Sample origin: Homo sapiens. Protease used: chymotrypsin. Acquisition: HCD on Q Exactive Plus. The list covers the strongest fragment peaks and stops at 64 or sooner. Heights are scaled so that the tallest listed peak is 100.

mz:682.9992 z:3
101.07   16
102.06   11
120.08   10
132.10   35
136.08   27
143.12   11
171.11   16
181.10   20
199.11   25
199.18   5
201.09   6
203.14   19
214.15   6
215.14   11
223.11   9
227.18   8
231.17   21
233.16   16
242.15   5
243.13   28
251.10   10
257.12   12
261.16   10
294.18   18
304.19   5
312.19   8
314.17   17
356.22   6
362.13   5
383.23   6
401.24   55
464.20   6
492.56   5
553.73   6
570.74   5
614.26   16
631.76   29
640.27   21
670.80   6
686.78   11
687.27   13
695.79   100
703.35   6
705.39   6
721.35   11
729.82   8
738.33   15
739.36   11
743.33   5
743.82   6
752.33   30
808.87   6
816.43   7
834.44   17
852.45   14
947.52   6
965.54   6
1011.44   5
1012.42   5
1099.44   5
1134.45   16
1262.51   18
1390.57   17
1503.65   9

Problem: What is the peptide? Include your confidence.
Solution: YSEADASHC(cam)IQQILEAVL
Certainty: confident

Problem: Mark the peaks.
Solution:
y1	132.10
y2	231.17
b2	251.10
b10	1134.45
b11	1262.51
b11++	631.76
b12	1390.57
b12++	695.79
b13	1503.65
b13++	752.33
b14++	808.87
b3-H2O	362.13
b12-H2O++	686.78
b12-NH3++	687.27
b13-H2O++	743.33
b13-NH3++	743.82
a2	223.11
int. AV-CO	143.12
int. AV	171.11
int. IL-CO	199.18
int. EA	201.09
int. IQ-CO	214.15
int. LE-CO	215.14
int. IL	227.18
int. IQ	242.15
int. LE	243.13
int. QQ	257.12
int. LEA	314.17
int. ILE	356.22
Imm-Q	101.07
Imm-E	102.06
Imm-Y	136.08

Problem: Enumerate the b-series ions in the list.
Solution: b2, b10, b11, b12, b13 and b14.

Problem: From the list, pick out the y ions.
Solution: y1 and y2.

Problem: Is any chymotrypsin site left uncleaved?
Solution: Cleavage did not occur after Y1 and L14; the total is 2.